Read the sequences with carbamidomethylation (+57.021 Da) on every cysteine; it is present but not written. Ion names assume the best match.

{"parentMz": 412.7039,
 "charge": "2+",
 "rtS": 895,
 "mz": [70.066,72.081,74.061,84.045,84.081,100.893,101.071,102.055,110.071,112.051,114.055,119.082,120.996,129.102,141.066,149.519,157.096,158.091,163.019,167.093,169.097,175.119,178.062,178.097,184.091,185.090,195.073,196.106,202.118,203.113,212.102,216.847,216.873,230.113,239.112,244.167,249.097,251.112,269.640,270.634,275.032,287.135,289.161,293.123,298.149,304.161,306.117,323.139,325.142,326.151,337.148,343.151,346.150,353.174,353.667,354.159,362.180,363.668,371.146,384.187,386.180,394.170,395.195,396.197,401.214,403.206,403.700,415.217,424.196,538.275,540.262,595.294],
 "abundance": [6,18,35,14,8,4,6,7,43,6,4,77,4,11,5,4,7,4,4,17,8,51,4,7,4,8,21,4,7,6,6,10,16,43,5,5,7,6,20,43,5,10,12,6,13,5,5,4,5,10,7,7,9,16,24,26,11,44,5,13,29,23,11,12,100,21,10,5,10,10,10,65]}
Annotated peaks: 70.07: imm P, 74.06: a1, 84.05: imm E-H2O, 101.07: imm Q, 102.06: imm E, 110.07: imm H, 158.09: y1-NH3, 175.12: y1, 202.12: a2, 212.10: b2-H2O, 230.11: b2, 269.64: y4^2, 287.14: b3, 298.15: y5^2, 304.16: y2, 353.17: y6-H2O^2, 353.67: y6-NH3^2, 362.18: y6^2, 384.19: y3-NH3, 396.20: a4, 401.21: y3, 403.70: precursor-H2O^2, 424.20: b4, 538.28: y4, 595.29: y5
Best match: TQGHPER
Reliability: 99%
Elemental formula: C33H53N13O12
Monoisotopic mass: 823.3937 Da
Error: -0.5 ppm
Explained intensity: 49%
Protein match: Rho guanine nucleotide exchange factor 16 (Arhgef16, Q3U5C8)
Protein positions: 445-451
Observed mass: 823.393 Da

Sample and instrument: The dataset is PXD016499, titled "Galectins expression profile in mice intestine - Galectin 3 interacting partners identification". Taxonomy: Mus musculus. Recorded for this sample: strain: C57BL/6; material: jejunum enterocytes. Peptides were produced with trypsin as the protease. The fragments were produced by HCD.